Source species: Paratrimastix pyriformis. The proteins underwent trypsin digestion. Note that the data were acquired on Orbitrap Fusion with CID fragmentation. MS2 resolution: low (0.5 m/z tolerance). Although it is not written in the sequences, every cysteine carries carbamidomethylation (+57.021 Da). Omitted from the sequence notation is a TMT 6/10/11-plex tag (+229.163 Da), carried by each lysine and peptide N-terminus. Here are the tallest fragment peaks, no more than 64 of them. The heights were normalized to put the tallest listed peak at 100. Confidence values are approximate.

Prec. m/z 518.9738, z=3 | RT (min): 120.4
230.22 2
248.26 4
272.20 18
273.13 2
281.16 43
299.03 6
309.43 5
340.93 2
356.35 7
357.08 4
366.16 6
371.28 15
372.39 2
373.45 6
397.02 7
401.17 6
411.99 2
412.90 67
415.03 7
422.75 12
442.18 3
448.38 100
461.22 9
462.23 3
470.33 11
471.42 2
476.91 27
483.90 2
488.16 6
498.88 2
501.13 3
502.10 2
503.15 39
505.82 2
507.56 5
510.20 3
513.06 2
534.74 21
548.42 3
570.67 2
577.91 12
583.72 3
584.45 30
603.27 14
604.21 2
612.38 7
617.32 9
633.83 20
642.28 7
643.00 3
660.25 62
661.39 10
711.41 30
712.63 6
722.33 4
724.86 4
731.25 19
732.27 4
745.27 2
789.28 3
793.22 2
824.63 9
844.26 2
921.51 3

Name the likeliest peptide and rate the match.
LVLGVLAGDSEPR, almost certain

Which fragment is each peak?
mz,ion
272.20,y2
366.16,y7++
401.17,y3
412.90,b6++
422.75,y8++
442.18,b2
448.38,b7++
470.33,y4-H2O
471.42,y4-H2O iso1
476.91,b8++
488.16,y4
534.74,b9++
577.91,b10++
584.45,a4
603.27,y5
604.21,y5 iso1
612.38,b4
633.83,b11-H2O++ or b11-NH3++
660.25,y6
661.39,y6 iso1
711.41,b5
731.25,y7
732.27,y7 iso1
824.63,b6
844.26,y8

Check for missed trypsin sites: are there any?
No.